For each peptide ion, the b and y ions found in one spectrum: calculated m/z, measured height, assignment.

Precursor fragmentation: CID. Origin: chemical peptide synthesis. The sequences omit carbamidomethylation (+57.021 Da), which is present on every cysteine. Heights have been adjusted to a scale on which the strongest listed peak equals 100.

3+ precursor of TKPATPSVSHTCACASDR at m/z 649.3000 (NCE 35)
ion at 230.150, 5 [b2]
ion at 250.147, 1 [b5 2+]
ion at 290.146, 1 [y2]
ion at 327.203, 1 [b3]
ion at 340.145, 1 [y6 2+]
ion at 342.190, 1 [b7 2+]
ion at 377.178, 1 [y3]
ion at 398.240, 1 [b4]
ion at 420.160, 1 [y7 2+]
ion at 435.240, 1 [b9 2+]
ion at 448.215, 1 [y4]
ion at 470.684, 1 [y8 2+]
ion at 499.287, 1 [b5]
ion at 503.769, 1 [b10 2+]
ion at 539.214, 1 [y9 2+]
ion at 554.293, 1 [b11 2+]
ion at 582.730, 1 [y10 2+]
ion at 596.340, 1 [b6]
ion at 608.246, 2 [y5]
ion at 632.264, 4 [y11 2+]
ion at 634.309, 1 [b12 2+]
ion at 675.780, 1 [y12 2+]
ion at 679.283, 1 [y6]
ion at 683.372, 1 [b7]
ion at 724.306, 6 [y13 2+]
ion at 749.842, 1 [b14 2+]
ion at 774.830, 3 [y14 2+]
ion at 782.441, 1 [b8]
ion at 785.361, 1 [b15 2+]
ion at 810.349, 1 [y15 2+]
ion at 839.313, 1 [y7]
ion at 858.875, 100 [y16 2+]
ion at 869.473, 1 [b9]
ion at 886.391, 1 [b17 2+]
ion at 940.361, 1 [y8]
ion at 1006.532, 1 [b10]
ion at 1077.420, 1 [y9]
ion at 1107.579, 1 [b11]
ion at 1164.452, 1 [y10]
ion at 1263.521, 1 [y11]
ion at 1338.647, 1 [b13]
ion at 1447.605, 1 [y13]
ion at 1548.653, 1 [y14]

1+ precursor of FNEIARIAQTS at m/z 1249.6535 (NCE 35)
ion at 391.161, 5 [b3]
ion at 406.193, 1 [y4]
ion at 504.245, 8 [b4]
ion at 519.277, 1 [y5]
ion at 575.282, 8 [b5]
ion at 675.378, 8 [y6]
ion at 731.383, 43 [b6]
ion at 746.416, 7 [y7]
ion at 844.468, 13 [b7]
ion at 859.500, 100 [y8]
ion at 915.505, 12 [b8]
ion at 988.542, 13 [y9]
ion at 1043.563, 33 [b9]
ion at 1102.585, 5 [y10]
ion at 1144.611, 66 [b10]

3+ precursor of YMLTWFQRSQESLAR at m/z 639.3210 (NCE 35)
ion at 246.156, 1 [y2]
ion at 288.161, 1 [y5 2+]
ion at 295.111, 12 [b2]
ion at 352.190, 1 [y6 2+]
ion at 359.240, 1 [y3]
ion at 395.706, 1 [y7 2+]
ion at 408.195, 4 [b3]
ion at 446.272, 4 [y4]
ion at 473.757, 13 [y8 2+]
ion at 509.243, 4 [b4]
ion at 537.786, 5 [y9 2+]
ion at 563.779, 3 [b8 2+]
ion at 575.315, 7 [y5]
ion at 607.295, 2 [b9 2+]
ion at 611.320, 16 [y10 2+]
ion at 671.324, 4 [b10 2+]
ion at 695.322, 3 [b5]
ion at 703.373, 2 [y6]
ion at 704.360, 28 [y11 2+]
ion at 735.845, 4 [b11 2+]
ion at 754.884, 43 [y12 2+]
ion at 779.361, 1 [b12 2+]
ion at 790.405, 3 [y7]
ion at 811.426, 100 [y13 2+]
ion at 835.903, 1 [b13 2+]
ion at 842.391, 1 [b6]
ion at 871.422, 1 [b14 2+]
ion at 876.946, 6 [y14 2+]
ion at 946.506, 1 [y8]
ion at 970.449, 1 [b7]
ion at 1126.550, 1 [b8]
ion at 1213.582, 1 [b9]

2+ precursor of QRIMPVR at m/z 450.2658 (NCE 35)
ion at 175.119, 68 [y1]
ion at 265.149, 2 [b4 2+]
ion at 274.187, 3 [y2]
ion at 285.167, 17 [b2]
ion at 308.186, 1 [y5 2+]
ion at 313.676, 9 [b5 2+]
ion at 363.210, 4 [b6 2+]
ion at 371.240, 62 [y3]
ion at 386.237, 12 [y6 2+]
ion at 398.251, 7 [b3]
ion at 502.281, 30 [y4]
ion at 529.292, 44 [b4]
ion at 615.365, 68 [y5]
ion at 626.344, 3 [b5]
ion at 725.413, 100 [b6]
ion at 771.466, 1 [y6]

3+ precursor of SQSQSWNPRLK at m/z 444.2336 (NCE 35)
ion at 147.113, 1 [y1]
ion at 216.098, 9 [b2]
ion at 257.179, 1 [y4 2+]
ion at 260.197, 1 [y2]
ion at 303.130, 1 [b3]
ion at 314.200, 1 [y5 2+]
ion at 407.240, 1 [y6 2+]
ion at 416.298, 1 [y3]
ion at 431.188, 1 [b4]
ion at 450.756, 1 [y7 2+]
ion at 513.351, 2 [y4]
ion at 514.785, 10 [y8 2+]
ion at 518.221, 1 [b5]
ion at 536.252, 1 [b9 2+]
ion at 558.301, 100 [y9 2+]
ion at 592.794, 1 [b10 2+]
ion at 622.331, 2 [y10 2+]
ion at 627.394, 1 [y5]
ion at 704.300, 1 [b6]
ion at 813.473, 1 [y6]
ion at 818.343, 1 [b7]
ion at 900.505, 1 [y7]

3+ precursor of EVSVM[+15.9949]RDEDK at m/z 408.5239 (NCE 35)
ion at 147.113, 5 [y1]
ion at 196.095, 1 [y3 2+]
ion at 229.118, 1 [b2]
ion at 262.140, 14 [y2]
ion at 316.150, 1 [b3]
ion at 331.659, 12 [y5 2+]
ion at 359.681, 3 [b6 2+]
ion at 391.182, 20 [y3]
ion at 405.177, 25 [y6 2+]
ion at 415.219, 1 [b4]
ion at 417.195, 2 [b7 2+]
ion at 454.711, 37 [y7 2+]
ion at 481.716, 7 [b8 2+]
ion at 498.227, 100 [y8 2+]
ion at 506.209, 7 [y4]
ion at 539.229, 3 [b9 2+]
ion at 562.254, 9 [b5]
ion at 662.310, 1 [y5]
ion at 718.355, 2 [b6]
ion at 809.346, 1 [y6]
ion at 833.382, 1 [b7]
ion at 995.446, 1 [y8]

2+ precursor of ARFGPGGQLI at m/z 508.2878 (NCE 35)
ion at 228.146, 4 [b2]
ion at 245.186, 8 [y2]
ion at 265.148, 1 [b5 2+]
ion at 293.658, 1 [b6 2+]
ion at 322.169, 1 [b7 2+]
ion at 373.245, 1 [y3]
ion at 375.214, 2 [b3]
ion at 386.198, 10 [b8 2+]
ion at 430.266, 1 [y4]
ion at 432.235, 5 [b4]
ion at 442.741, 100 [b9 2+]
ion at 472.769, 1 [y9 2+]
ion at 487.287, 1 [y5]
ion at 529.288, 1 [b5]
ion at 584.340, 4 [y6]
ion at 586.310, 4 [b6]
ion at 641.362, 2 [y7]
ion at 643.331, 3 [b7]
ion at 771.390, 23 [b8]
ion at 788.430, 9 [y8]
ion at 884.474, 10 [b9]
ion at 944.531, 1 [y9]

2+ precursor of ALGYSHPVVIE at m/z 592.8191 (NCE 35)
ion at 185.128, 4 [b2]
ion at 242.150, 2 [b3]
ion at 261.145, 27 [y2]
ion at 315.156, 1 [b6 2+]
ion at 347.200, 1 [y6 2+]
ion at 360.213, 4 [y3]
ion at 405.213, 4 [b4]
ion at 413.216, 1 [b8 2+]
ion at 459.281, 1 [y4]
ion at 462.751, 16 [b9 2+]
ion at 472.248, 1 [y8 2+]
ion at 492.245, 2 [b5]
ion at 500.759, 6 [y9 2+]
ion at 519.293, 100 [b10 2+]
ion at 556.334, 7 [y5]
ion at 557.301, 5 [y10 2+]
ion at 629.304, 6 [b6]
ion at 693.393, 2 [y6]
ion at 726.357, 1 [b7]
ion at 780.425, 13 [y7]
ion at 825.425, 13 [b8]
ion at 924.494, 96 [b9]
ion at 943.488, 4 [y8]
ion at 1000.510, 34 [y9]
ion at 1037.578, 78 [b10]

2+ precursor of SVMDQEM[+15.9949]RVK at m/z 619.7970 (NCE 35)
ion at 187.108, 8 [b2]
ion at 246.181, 4 [y2]
ion at 318.148, 5 [b3]
ion at 402.282, 12 [y3]
ion at 403.713, 28 [y6 2+]
ion at 433.175, 20 [b4]
ion at 461.227, 19 [y7 2+]
ion at 497.210, 8 [b8 2+]
ion at 526.747, 100 [y8 2+]
ion at 546.744, 18 [b9 2+]
ion at 549.318, 24 [y4]
ion at 561.234, 9 [b5]
ion at 576.281, 16 [y9 2+]
ion at 678.360, 14 [y5]
ion at 690.276, 8 [b6]
ion at 806.419, 42 [y6]
ion at 837.312, 2 [b7]
ion at 921.446, 20 [y7]
ion at 993.413, 7 [b8]
ion at 1052.486, 18 [y8]
ion at 1092.481, 24 [b9]
ion at 1151.555, 1 [y9]

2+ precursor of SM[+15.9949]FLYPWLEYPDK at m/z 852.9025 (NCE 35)
ion at 235.075, 1 [b2]
ion at 262.140, 1 [y2]
ion at 359.193, 7 [y3]
ion at 382.143, 12 [b3]
ion at 475.735, 1 [y7 2+]
ion at 495.227, 12 [b4]
ion at 522.256, 10 [y4]
ion at 524.261, 1 [y8 2+]
ion at 605.793, 1 [y9 2+]
ion at 651.298, 5 [y5]
ion at 658.291, 25 [b5]
ion at 662.335, 1 [y10 2+]
ion at 735.869, 1 [y11 2+]
ion at 755.343, 1 [b6]
ion at 764.383, 3 [y6]
ion at 809.387, 1 [y12 2+]
ion at 941.423, 2 [b7]
ion at 950.462, 2 [y7]
ion at 1047.515, 100 [y8]
ion at 1054.507, 4 [b8]
ion at 1183.549, 10 [b9]
ion at 1210.578, 47 [y9]
ion at 1323.662, 9 [y10]
ion at 1346.613, 11 [b10]
ion at 1443.665, 1 [b11]
ion at 1470.730, 15 [y11]
ion at 1558.692, 1 [b12]